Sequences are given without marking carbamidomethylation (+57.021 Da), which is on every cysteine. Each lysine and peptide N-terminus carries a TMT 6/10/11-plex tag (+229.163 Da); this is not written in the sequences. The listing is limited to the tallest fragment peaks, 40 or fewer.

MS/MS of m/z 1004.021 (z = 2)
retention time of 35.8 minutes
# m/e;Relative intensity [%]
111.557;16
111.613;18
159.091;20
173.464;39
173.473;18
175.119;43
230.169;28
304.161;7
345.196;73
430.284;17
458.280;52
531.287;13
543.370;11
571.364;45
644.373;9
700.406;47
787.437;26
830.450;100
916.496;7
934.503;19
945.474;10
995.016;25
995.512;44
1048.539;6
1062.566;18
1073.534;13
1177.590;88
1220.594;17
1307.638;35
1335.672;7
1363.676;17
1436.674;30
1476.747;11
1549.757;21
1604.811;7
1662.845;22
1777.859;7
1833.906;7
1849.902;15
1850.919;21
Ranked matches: {"DLLESFQDWIQVER": "99%"}
Molecular formula: C88[13C]4H140N21[15N]O28 | Calculated mass: 2006.0312 Da | Explained intensity: 86% | Bond coverage: 13 of 13 | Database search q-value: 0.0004 | Organism: Chaetomium thermophilum | Neutral mass: 2006.027 Da | Stretches of unproven order: none
What each peak is: 175.119 y1, 304.161 y2, 531.287 y4, 644.373 y5, 830.450 y6, 945.474 y7, 1073.534 y8, 1220.594 y9, 1307.638 y10, 1436.674 y11, 1549.757 y12, 1662.845 y13, 345.196 b1, 458.280 b2, 571.364 b3, 700.406 b4, 787.437 b5, 934.503 b6, 1062.566 b7, 1177.590 b8, 1363.676 b9, 1476.747 b10, 1604.811 b11, 916.496 b6-18, 430.284 a2, 543.370 a3, 1335.672 a9, 995.016 precursor-18^2+, 995.512 precursor-17^2+, 159.091 imm(W), 230.169 tag ion

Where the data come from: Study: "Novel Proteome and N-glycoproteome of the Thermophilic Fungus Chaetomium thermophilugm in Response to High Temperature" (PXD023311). The biological material was derived from Thermochaetoides thermophila. Recorded for this sample: strain: CGMCC 3.17990; material: mycelium; medium: CCM medium; time: 3 days growth; temperature: 30, 50 and 55 °C mixed in one TMT set; fraction: 2. Protein cleavage by trypsin. The spectra come from Q Exactive Plus, and fragmentation was by HCD.